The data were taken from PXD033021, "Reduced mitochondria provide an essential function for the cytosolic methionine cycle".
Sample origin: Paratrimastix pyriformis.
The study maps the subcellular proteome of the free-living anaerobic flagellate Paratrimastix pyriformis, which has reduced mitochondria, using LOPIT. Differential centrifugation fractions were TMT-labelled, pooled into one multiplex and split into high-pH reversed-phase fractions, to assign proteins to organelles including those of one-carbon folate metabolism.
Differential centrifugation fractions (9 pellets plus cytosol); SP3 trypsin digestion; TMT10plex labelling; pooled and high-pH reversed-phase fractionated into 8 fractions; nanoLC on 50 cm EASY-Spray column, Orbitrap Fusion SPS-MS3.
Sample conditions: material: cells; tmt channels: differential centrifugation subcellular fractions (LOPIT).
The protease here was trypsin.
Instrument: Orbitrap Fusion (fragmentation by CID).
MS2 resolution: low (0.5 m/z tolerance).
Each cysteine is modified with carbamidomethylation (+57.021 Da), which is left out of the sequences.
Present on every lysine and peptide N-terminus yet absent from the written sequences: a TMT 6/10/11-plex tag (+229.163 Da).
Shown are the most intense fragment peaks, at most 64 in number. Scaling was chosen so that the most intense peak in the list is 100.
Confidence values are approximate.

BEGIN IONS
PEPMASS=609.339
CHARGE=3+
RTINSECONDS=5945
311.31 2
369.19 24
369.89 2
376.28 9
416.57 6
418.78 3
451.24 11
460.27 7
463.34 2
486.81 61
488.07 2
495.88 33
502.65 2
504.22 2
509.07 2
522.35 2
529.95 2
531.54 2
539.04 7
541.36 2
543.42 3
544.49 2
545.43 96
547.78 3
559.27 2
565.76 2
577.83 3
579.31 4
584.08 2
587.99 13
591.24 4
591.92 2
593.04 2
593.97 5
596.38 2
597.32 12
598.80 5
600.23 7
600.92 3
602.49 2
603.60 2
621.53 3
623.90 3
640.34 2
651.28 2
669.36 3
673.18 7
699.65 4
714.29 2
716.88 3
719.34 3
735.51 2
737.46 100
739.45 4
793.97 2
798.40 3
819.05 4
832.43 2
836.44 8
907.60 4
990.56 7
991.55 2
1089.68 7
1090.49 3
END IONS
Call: VIVQYSAVPTYSNR [very strong]
PTMs: only the fixed ones; Chemical formula: C80[13C]4H133N20[15N]O24; Monoisotopic mass: 1824.9937 Da; Matched intensity: 69%; Neutral mass: 1824.995 Da
Interpreted peaks:
y6++: 369.19
y3: 376.28
y7++: 418.78
b7-H2O++: 486.81
b7++: 495.88
b8++: 545.43
y10++: 579.31
b9++: 593.97
b4: 669.36
y6-H2O: 719.34
y6: 737.46
y7: 836.44
y8: 907.60
b7: 990.56
b7 M+1: 991.55
b8: 1089.68
b8 M+1: 1090.49